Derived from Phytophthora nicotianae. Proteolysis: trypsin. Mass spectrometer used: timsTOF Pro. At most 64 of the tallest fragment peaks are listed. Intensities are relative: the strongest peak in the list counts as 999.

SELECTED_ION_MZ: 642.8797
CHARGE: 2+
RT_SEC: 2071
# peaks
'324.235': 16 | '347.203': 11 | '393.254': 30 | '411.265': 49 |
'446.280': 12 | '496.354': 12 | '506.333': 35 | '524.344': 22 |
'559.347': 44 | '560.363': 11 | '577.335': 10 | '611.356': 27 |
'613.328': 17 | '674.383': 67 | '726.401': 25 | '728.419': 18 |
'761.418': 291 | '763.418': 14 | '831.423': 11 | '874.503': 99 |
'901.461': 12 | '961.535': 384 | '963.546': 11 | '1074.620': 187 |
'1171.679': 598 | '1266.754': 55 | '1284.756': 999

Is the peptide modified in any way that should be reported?
No, none.

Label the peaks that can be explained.
y3 = 347.203; y4 = 446.280; y5 = 559.347; y6 = 674.383; y7 = 761.418; y8 = 874.503; y9 = 961.535; y10 = 1074.620; y11 = 1171.679; b4 = 411.265; b5 = 524.344; b7 = 726.401; y11-H2O^2 = 577.335; b4-H2O = 393.254; b5-H2O = 506.333; a5 = 496.354; parent = 1284.756

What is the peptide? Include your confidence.
- LPISISDIVTAR, probability 99%